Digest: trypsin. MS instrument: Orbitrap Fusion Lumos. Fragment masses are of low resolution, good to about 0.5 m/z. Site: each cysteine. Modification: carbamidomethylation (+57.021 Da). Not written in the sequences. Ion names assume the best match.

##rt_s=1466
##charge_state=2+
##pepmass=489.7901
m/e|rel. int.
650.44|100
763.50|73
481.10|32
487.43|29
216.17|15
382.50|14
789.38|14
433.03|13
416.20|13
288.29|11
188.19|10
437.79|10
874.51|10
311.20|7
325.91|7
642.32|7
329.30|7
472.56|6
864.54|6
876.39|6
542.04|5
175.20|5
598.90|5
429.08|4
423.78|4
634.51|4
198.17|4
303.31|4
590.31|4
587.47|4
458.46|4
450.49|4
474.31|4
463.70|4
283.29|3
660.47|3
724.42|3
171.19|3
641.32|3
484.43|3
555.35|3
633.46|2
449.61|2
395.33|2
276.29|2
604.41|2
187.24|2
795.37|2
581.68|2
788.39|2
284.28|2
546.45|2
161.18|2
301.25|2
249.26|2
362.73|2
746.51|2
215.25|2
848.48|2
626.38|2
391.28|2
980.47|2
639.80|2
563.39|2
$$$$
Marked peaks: 175.20 (y1 +R) | 303.31 (y2 +K) | 416.20 (y3 +I) | 487.43 (y4 +A) | 650.44 (y5 +Y) | 763.50 (y6 +L) | 382.50 (y6²⁺) | 864.54 (y7 +T) | 433.03 (y7²⁺) | 216.17 (b2 +NT) | 329.30 (b3 +L) | 563.39 (b5 +YA) | 633.46 (y5-NH3) | 746.51 (y6-NH3) | 198.17 (b2-H2O) | 311.20 (b3-H2O) | 474.31 (b4-H2O) | 188.19 (a2) | 301.25 (a3) | 481.10 (precursor-H2O²⁺)
ID: NTLYAIKR, high, 99%
Mods: none; Share of listed intensity explained: 67%; Cleavages seen: 7 of 7; Neutral mass: 977.566 Da